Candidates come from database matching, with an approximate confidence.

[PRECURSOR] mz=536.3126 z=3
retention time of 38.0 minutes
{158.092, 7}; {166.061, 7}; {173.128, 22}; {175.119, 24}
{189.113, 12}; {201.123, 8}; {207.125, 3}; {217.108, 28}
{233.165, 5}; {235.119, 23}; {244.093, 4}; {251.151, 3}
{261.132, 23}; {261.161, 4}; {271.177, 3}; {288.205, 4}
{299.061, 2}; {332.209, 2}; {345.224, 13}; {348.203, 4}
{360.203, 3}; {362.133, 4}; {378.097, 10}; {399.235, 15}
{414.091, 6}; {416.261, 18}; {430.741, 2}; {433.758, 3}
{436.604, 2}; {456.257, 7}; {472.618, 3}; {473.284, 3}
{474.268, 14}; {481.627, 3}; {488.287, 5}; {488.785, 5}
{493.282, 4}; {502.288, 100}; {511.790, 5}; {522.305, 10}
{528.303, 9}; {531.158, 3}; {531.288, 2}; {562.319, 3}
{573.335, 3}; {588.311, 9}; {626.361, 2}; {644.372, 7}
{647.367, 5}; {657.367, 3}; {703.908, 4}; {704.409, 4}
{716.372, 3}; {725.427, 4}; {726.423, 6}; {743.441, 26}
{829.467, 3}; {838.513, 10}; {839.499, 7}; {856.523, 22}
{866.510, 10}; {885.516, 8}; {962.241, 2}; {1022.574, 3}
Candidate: SLLGLTHGEAVQLLR 95%
Modified residues: none
Chemical formula: C71H123N21O21
Theoretical neutral mass: 1605.9202 Da
Explained intensity: 17%
Bonds covered: 7 of 14
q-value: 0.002
Protein match: Protein scribble homolog (SCRIB, Q14160)
Organism: Homo sapiens
Measured neutral mass: 1605.916 Da
Cleavage: one end was not made by the enzyme
Residues whose order the peaks leave open: S1-L2, G4-L5, G8-L13
Identified fragments:
{158.092, 7} "y1-NH3"; {166.061, 7} "?"; {173.128, 22} "a2"; {175.119, 24} "y1"
{189.113, 12} "?"; {201.123, 8} "b2"; {207.125, 3} "?"; {217.108, 28} "?"
{233.165, 5} "?"; {235.119, 23} "?"; {244.093, 4} "?"; {251.151, 3} "?"
{261.132, 23} "?"; {261.161, 4} "?"; {271.177, 3} "y2-NH3"; {288.205, 4} "y2"
{299.061, 2} "?"; {332.209, 2} "?"; {345.224, 13} "?"; {348.203, 4} "?"
{360.203, 3} "?"; {362.133, 4} "?"; {378.097, 10} "?"; {399.235, 15} "?"
{414.091, 6} "?"; {416.261, 18} "?"; {430.741, 2} "?"; {433.758, 3} "?"
{436.604, 2} "?"; {456.257, 7} "?"; {472.618, 3} "?"; {473.284, 3} "?"
{474.268, 14} "?"; {481.627, 3} "?"; {488.287, 5} "?"; {488.785, 5} "?"
{493.282, 4} "?"; {502.288, 100} "?"; {511.790, 5} "y9++"; {522.305, 10} "?"
{528.303, 9} "?"; {531.158, 3} "?"; {531.288, 2} "?"; {562.319, 3} "y10++"
{573.335, 3} "?"; {588.311, 9} "?"; {626.361, 2} "?"; {644.372, 7} "?"
{647.367, 5} "y12++"; {657.367, 3} "?"; {703.908, 4} "y13++"; {704.409, 4} "b7-H2O"
{716.372, 3} "?"; {725.427, 4} "?"; {726.423, 6} "?"; {743.441, 26} "?"
{829.467, 3} "?"; {838.513, 10} "?"; {839.499, 7} "?"; {856.523, 22} "?"
{866.510, 10} "?"; {885.516, 8} "y8"; {962.241, 2} "?"; {1022.574, 3} "y9"

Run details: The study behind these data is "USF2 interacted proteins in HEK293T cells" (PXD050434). Sample from Homo sapiens. The sample: strain: HEK293T; material: cells; genotype: overexpression of GFP-USF2; treatment: GFP-Trap pull-down (bait GFP-USF2); extract: GFP-Trap eluate. The proteins underwent trypsin digestion. For these measurements the instrument was Orbitrap Exploris 240 and fragmentation was done by HCD.